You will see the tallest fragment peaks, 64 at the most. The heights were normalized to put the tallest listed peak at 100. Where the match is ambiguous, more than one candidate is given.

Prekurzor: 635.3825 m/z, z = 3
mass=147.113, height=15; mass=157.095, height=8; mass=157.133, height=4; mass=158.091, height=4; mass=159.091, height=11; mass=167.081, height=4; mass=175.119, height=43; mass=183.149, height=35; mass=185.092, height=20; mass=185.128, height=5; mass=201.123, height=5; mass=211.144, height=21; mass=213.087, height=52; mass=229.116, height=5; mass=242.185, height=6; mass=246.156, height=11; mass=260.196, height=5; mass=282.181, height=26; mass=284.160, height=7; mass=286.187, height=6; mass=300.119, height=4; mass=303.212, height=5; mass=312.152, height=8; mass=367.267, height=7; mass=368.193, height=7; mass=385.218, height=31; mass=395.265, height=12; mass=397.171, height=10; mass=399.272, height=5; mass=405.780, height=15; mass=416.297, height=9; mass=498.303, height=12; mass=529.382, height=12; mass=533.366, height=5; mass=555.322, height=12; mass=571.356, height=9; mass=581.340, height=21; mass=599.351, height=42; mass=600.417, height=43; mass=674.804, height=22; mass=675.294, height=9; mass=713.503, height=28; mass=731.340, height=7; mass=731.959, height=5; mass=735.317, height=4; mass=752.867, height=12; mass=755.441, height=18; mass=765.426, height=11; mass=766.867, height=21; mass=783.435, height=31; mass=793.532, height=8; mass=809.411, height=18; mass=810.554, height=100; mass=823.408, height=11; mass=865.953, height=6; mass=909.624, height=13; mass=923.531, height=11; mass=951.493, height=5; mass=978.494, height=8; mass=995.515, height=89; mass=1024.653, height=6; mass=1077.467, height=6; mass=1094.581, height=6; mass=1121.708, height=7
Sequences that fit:
1) RLDLTPSPDVPLAILKR (confidence 99%)
Mods: none; Elemental formula: C86H150N24O24; Monoisotopic mass: 1903.1255 Da; Mass error: +0.1 ppm; Matched intensity: 79%; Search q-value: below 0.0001; Protein: Legumain (LGMN, F6QSX9); Neutral mass: 1903.126 Da
Peaks accounted for: internal PS-CO 157.095 | internal LA-CO 157.133 | y1-NH3 158.091 | internal PS-H2O 167.081 | y1 175.119 | internal PL-CO 183.149 | internal PS 185.092 | internal LA 185.128 | internal LD-CO 201.123 | internal PL 211.144 | internal PD 213.087 | internal LD 229.116 | internal LK 242.185 | internal PLA 282.181 | y2-NH3 286.187 | internal SPD 300.119 | y2 303.212 | b3-NH3 368.193 | b3 385.218 | internal PLAI 395.265 | internal PSPD 397.171 | y3-NH3 399.272 | y7++ 405.780 | y3 416.297 | b4 498.303 | y4 529.382 | a5 571.356 | b5-H2O 581.340 | b5 599.351 | y5 600.417 | y6 713.503 | a7 755.441 | b7-H2O 765.426 | b7 783.435 | y7-NH3 793.532 | y7 810.554 | y8 909.624 | b9-NH3 978.494 | b9 995.515 | y9 1024.653 | b10 1094.581 | y10 1121.708

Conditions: The sample originates from Equus caballus. Protein digestion was performed with trypsin. The method of fragmentation was HCD.